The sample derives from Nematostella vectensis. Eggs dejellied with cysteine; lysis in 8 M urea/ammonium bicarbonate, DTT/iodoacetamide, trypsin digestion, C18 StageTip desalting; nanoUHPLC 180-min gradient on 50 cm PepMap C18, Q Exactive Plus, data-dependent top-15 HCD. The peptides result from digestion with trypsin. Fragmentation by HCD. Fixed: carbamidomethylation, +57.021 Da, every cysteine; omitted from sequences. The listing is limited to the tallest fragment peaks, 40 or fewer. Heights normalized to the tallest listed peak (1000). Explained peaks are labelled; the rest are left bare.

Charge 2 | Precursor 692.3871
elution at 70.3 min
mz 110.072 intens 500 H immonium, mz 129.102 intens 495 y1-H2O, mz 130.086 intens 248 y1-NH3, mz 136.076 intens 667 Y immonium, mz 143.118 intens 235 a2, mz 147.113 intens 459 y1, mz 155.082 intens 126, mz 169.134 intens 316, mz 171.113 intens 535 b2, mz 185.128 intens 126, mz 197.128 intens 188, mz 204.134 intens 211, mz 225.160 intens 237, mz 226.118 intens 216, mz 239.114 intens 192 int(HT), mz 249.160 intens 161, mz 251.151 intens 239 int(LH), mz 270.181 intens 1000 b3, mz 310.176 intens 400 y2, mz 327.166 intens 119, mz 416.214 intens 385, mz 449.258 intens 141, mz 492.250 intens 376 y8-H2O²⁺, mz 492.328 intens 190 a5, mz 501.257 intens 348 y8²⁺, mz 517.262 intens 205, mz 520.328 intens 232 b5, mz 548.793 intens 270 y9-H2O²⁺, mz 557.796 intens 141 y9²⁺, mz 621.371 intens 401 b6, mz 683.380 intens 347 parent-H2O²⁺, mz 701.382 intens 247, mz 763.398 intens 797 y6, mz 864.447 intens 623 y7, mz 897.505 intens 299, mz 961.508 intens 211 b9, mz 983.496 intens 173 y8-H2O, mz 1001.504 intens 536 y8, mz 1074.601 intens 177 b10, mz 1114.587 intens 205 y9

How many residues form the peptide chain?
The peptide is 12 residues long.

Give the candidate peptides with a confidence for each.
GLVLHTPENLYK - 0.99

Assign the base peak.
Assignment for m/z 270.181: b3, i.e. the first 3 residues (GLV), charge 1+.

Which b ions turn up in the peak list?
b2, b3, b5, b6, b9 and b10.

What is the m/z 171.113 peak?
mz=171.113; ion=b2; description=the first 2 residues (GL), charge 1+